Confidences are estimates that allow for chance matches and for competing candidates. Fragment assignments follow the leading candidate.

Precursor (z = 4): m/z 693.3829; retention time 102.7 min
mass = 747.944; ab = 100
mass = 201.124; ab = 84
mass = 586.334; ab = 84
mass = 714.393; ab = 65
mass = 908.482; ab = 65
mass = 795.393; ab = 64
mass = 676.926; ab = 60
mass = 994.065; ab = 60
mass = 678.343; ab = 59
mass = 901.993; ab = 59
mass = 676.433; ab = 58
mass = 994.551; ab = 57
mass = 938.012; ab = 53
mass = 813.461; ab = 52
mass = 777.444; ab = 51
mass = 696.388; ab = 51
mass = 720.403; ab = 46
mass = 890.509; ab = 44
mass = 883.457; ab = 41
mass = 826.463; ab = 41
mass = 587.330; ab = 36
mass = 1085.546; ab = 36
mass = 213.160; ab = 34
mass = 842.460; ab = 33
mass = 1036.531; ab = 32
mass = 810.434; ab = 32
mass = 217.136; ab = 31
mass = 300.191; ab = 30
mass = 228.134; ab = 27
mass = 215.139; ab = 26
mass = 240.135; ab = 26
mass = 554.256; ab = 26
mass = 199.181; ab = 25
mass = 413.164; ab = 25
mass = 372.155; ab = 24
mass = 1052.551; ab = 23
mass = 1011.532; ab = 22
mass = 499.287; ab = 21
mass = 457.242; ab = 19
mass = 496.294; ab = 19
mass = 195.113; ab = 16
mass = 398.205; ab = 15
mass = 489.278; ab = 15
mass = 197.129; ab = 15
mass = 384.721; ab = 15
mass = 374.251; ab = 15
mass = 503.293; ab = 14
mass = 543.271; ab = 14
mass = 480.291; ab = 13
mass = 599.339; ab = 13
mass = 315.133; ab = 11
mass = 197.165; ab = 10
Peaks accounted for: 372.155 -> b3+, 374.251 -> y3+, 398.205 -> y6++, 503.293 -> y4+, 554.256 -> b5-H2O+, 795.393 -> y6+, 901.993 -> y15++, 908.482 -> y7+, 994.065 -> y17++, 1036.531 -> y8+
Candidate sequences:
1. (-17.03)-QYPISLVLAPTRELAVQIYEEARK, probability 0.90
Mods: cyclisation to pyroglutamate on the N-terminus | Calculated mass: 2769.5065 Da | Backbone bonds with an ion: 8 of 23 | Precursor neutral mass: 2769.502 Da | Order not fixed by the main ion series: Q1-P3, I4-V7, L8-A9, P10-V16, Y19-E20, A22-K24

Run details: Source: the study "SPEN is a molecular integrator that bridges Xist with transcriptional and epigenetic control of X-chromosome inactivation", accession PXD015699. Species of origin: Mus musculus. The sample: material: nuclear extract; extract: GFP-trap immunoprecipitate. Proteins were proteolysed with trypsin. Spectra were recorded on Q Exactive HF-X using HCD fragmentation.